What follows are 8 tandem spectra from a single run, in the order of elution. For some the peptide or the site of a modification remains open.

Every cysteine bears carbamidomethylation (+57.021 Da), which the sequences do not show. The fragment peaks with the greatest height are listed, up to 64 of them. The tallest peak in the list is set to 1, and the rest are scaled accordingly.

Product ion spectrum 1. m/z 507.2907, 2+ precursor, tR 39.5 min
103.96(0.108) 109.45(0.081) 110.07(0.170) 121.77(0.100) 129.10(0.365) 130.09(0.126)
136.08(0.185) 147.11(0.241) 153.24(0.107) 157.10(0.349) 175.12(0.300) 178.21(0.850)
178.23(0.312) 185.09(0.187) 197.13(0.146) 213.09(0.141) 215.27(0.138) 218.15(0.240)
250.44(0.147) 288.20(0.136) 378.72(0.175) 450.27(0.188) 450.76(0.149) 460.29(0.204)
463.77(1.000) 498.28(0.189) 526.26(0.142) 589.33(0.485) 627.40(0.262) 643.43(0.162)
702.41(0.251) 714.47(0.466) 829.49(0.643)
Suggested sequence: SPDAK[GG]ILR
Match probability: 0.95
Next best: none found
PTMs: a diglycine remnant of ubiquitin on K5; Neutral mass: 1012.567 Da
Fragment matches:
ion	m/z
y7^2	463.77
y6	829.49
y5	714.47
a2	157.10
y1	175.12
parent-18^2	498.28
b2	185.09
y4	643.43
internal PDAK[GG]	526.26
y2	288.20

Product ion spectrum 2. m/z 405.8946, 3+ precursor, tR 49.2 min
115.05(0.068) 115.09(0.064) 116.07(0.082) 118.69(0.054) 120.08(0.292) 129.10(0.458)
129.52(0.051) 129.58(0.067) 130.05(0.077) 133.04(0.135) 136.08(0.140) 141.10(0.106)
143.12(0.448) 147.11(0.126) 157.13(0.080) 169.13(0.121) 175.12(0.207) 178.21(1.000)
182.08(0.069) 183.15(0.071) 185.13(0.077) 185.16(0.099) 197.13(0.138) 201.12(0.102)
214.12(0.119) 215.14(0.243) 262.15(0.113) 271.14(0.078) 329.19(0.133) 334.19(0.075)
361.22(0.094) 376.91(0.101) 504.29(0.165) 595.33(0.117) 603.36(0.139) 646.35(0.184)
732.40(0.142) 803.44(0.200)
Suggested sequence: GLELAEVK[GG]SR
Match probability: 0.98
Next best: none found
PTMs: a diglycine remnant of ubiquitin on K8; Neutral mass: 1214.662 Da
Fragment matches:
ion	m/z
a2	143.12
y1	175.12
y6	803.44
y3	504.29
y5	732.40
y4	603.36
y2	262.15

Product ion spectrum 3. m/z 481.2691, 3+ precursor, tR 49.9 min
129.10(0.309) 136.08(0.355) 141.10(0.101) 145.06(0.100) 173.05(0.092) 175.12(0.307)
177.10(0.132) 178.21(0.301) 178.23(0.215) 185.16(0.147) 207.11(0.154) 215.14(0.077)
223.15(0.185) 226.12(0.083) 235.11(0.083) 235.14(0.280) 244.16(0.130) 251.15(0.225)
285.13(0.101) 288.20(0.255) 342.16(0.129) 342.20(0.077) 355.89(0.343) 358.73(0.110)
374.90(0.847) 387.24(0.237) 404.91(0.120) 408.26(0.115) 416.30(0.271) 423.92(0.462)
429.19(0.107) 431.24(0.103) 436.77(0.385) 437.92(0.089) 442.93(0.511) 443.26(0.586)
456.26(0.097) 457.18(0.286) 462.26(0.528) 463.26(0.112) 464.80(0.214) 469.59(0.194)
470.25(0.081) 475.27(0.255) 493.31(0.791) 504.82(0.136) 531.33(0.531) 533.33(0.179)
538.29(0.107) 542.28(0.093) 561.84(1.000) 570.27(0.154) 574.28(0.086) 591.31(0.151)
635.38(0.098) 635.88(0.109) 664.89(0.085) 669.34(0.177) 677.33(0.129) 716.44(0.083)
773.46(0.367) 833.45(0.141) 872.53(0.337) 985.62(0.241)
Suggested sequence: no confident match
Neutral mass: 1440.785 Da

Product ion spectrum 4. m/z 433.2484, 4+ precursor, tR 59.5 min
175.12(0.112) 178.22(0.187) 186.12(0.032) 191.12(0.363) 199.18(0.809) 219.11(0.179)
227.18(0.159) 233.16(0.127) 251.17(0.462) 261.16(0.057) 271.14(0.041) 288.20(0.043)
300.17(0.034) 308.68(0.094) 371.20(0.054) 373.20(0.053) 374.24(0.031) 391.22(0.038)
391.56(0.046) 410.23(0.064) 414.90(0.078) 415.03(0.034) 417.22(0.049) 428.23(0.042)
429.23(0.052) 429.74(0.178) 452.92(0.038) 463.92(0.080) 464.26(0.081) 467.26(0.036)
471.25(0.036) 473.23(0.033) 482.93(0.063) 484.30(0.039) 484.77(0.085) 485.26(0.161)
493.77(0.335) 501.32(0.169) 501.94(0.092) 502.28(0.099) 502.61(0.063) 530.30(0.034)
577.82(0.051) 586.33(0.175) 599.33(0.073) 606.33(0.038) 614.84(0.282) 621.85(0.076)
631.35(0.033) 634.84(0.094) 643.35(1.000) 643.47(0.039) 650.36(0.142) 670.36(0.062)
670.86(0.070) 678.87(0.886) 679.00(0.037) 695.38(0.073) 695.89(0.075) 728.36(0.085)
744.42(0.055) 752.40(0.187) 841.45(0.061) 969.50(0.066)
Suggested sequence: no peptide assigned
Neutral mass: 1728.964 Da

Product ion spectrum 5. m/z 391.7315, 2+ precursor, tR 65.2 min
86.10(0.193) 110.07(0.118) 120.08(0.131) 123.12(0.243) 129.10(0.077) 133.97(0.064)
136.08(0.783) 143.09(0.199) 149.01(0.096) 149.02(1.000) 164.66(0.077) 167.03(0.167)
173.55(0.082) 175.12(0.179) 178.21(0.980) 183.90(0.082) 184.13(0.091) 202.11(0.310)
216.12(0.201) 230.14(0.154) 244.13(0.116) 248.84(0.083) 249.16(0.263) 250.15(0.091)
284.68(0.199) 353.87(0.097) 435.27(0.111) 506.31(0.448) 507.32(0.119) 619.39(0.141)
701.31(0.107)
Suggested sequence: unknown
Neutral mass: 781.448 Da

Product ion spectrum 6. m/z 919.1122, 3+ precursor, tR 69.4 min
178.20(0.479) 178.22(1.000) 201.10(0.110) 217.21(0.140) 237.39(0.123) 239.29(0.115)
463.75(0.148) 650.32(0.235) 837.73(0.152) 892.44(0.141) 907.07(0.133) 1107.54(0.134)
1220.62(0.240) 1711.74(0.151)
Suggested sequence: VEPMTYLGSSQNEVLNTK[GG]PDYQK
Match probability: 0.60
Next best: none found
Neutral mass: 2754.315 Da
Fragment matches:
ion	m/z
y9	1220.62
y5	650.32
y6	892.44
y8	1107.54

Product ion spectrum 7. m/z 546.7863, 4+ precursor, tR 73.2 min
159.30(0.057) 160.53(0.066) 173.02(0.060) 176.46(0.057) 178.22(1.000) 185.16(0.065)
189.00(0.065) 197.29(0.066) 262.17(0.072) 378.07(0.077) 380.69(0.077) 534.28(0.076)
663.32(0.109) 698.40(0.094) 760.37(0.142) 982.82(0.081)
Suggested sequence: no peptide assigned
Neutral mass: 2183.116 Da

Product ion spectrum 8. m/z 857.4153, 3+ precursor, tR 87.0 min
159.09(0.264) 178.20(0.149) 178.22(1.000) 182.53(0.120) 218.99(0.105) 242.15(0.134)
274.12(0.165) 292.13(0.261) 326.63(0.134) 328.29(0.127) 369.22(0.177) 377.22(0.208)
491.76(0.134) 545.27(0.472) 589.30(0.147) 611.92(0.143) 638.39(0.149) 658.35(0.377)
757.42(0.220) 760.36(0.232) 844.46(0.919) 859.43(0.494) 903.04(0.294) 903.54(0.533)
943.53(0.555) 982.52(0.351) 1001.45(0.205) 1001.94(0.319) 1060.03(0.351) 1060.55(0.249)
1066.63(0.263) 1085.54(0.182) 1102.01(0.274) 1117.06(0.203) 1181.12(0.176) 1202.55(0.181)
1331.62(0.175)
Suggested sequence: no peptide assigned
Neutral mass: 2569.224 Da

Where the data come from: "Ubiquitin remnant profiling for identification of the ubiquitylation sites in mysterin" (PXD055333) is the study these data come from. Species of origin: Homo sapiens. The sample: strain: HEK293T; material: cells; genotype: mysterin wild type overexpression; extract: K-ε-GG ubiquitin remnant peptide enrichment. For digestion, trypsin was used. Acquisition details: instrument Orbitrap Fusion Lumos, fragmentation HCD.